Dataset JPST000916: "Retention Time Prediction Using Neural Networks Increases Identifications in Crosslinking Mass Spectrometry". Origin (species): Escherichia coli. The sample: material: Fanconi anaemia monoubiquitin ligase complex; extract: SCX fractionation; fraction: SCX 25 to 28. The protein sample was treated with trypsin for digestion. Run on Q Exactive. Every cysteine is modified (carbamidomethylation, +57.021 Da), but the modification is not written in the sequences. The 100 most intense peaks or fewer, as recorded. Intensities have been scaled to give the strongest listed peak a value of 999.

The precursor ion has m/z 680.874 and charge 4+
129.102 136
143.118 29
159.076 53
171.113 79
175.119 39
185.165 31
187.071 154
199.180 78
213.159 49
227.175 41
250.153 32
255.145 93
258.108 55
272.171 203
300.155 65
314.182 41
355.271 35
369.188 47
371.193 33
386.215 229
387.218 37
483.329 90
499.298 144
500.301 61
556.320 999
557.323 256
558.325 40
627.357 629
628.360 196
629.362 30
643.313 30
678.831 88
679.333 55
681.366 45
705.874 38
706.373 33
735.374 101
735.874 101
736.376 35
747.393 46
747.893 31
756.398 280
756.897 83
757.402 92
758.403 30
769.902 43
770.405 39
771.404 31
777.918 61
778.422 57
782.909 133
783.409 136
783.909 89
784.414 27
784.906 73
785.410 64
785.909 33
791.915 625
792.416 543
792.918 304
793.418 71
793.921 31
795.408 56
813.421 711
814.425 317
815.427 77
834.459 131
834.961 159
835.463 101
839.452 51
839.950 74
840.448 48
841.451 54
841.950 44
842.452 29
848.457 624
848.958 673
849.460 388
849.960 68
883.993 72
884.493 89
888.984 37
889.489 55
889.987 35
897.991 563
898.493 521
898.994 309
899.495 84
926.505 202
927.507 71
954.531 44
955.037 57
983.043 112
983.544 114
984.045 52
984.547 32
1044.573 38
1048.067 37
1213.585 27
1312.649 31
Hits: {"LLKQGFELDATHGTAIVLGEAGINPR": "near certain, 99%"}
Modifications: none; Monoisotopic mass: 2719.4657 Da; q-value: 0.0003; Measured neutral mass: 2719.467 Da; Order taken from the database: G5-D9, A10-G13, T14-A15
Fragment ions: 175.119 y1, 272.171 y2, 386.215 y3, 499.298 y4, 250.153 y4++, 556.320 y5, 627.357 y6, 314.182 y6++, 756.398 y7, 813.421 y8, 926.505 y9, 227.175 b2, 355.271 b3, 483.329 b4, 1044.573 b9, 705.874 b13++, 791.915 b15++, 848.457 b16++, 897.991 b17++, 954.531 b18++, 983.043 b19++, 255.145 y2-NH3, 369.188 y3-NH3, 795.408 y8-H2O, 747.393 b14-H2O++, 782.909 b15-H2O++, 839.452 b16-H2O++, 839.950 b16-NH3++, 888.984 b17-H2O++, 199.180 a2, 143.118 internal LG-CO, 159.076 internal GT, 171.113 internal LG, 185.165 internal IV-CO, 187.071 internal DA, 213.159 internal IV, 258.108 internal GEA, 300.155 internal LDA, 371.193 internal LGEA, 387.218 y3 isotope, 500.301 y4 isotope, 557.323 y5 isotope, 558.325 y5 2nd isotope, 628.360 y6 isotope, 629.362 y6 2nd isotope, 706.373 b13++ isotope, 747.893 b14-H2O++ isotope, 757.402 y7 isotope, 758.403 y7 2nd isotope, 783.409 b15-H2O++ isotope, 783.909 b15-H2O++ 2nd isotope, 784.414 b15-H2O++ 3rd isotope, 792.416 b15++ isotope, 792.918 b15++ 2nd isotope, 793.418 b15++ 3rd isotope, 814.425 y8 isotope, 815.427 y8 2nd isotope, 840.448 b16-NH3++ isotope, 848.958 b16++ isotope, 849.460 b16++ 2nd isotope, 849.960 b16++ 3rd isotope, 889.489 b17-H2O++ isotope, 889.987 b17-H2O++ 2nd isotope, 898.493 b17++ isotope, 898.994 b17++ 2nd isotope, 899.495 b17++ 3rd isotope, 927.507 y9 isotope, 955.037 b18++ isotope, 983.544 b19++ isotope, 984.045 b19++ 2nd isotope, 984.547 b19++ 3rd isotope